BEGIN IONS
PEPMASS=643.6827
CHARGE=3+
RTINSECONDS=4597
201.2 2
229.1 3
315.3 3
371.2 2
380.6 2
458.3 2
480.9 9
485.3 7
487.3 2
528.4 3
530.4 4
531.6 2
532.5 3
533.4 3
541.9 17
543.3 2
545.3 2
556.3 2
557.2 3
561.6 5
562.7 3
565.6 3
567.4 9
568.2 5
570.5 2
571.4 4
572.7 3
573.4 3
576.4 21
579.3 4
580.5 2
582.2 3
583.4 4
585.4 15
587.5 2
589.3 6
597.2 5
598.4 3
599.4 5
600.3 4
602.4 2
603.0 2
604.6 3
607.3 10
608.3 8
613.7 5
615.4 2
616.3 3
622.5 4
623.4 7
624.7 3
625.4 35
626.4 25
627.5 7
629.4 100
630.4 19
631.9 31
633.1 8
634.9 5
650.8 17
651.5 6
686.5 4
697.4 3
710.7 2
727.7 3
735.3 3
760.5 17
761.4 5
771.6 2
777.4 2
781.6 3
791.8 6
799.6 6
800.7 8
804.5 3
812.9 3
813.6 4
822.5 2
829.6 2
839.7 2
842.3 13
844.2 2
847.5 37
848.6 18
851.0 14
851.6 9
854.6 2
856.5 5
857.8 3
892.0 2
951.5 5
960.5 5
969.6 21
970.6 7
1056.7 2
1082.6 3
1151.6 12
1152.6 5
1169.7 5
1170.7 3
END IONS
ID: DLTQDLLGLLSMPNIASK (high)
PTMs: none | Error: -1.3 ppm | Explained intensity: 51% | Backbone bonds with an ion: 10 of 17 | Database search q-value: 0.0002 | Observed mass: 1928.026 Da | Residues whose order the peaks leave open: D1-L2, T3-Q4, P13-K18
Identified fragments: {"y6": 629.4, "y8": 847.5, "b9": 969.6, "b11-H2O^2": 576.4, "y6 M+1": 630.4, "b10^2": 541.9, "y7": 760.5, "b12^2": 650.8, "b11^2": 585.4, "y16^2": 851.0, "y16-H2O^2": 842.3, "b11-H2O": 1151.6, "y9^2": 480.9, "b9 M+1": 970.6, "b7": 799.6, "b8": 856.5, "y7 M+1": 761.4, "b11-H2O M+1": 1152.6, "y9": 960.5, "b11": 1169.7, "b6": 686.5, "y12^2": 622.5, "b2": 229.1, "b10": 1082.6, "b5": 573.4, "b11 M+1": 1170.7, "b4": 458.3, "a2": 201.2}

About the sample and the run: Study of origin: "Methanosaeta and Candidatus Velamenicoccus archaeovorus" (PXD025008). Recorded for this sample: run type: fraction series; organism: Methanosaeta and Candidatus Velamenicoccus archaeovorus (enrichment culture); material: cells; medium: methanogenic medium with limonene as carbon source; extract: 10 000 S pellet (10kS cells); fraction: gel slice 02. Digestion protease: trypsin. MS2 spectra: CID, acquired on LTQ Orbitrap Velos. The fragment scans are low resolution (about ±0.5 m/z).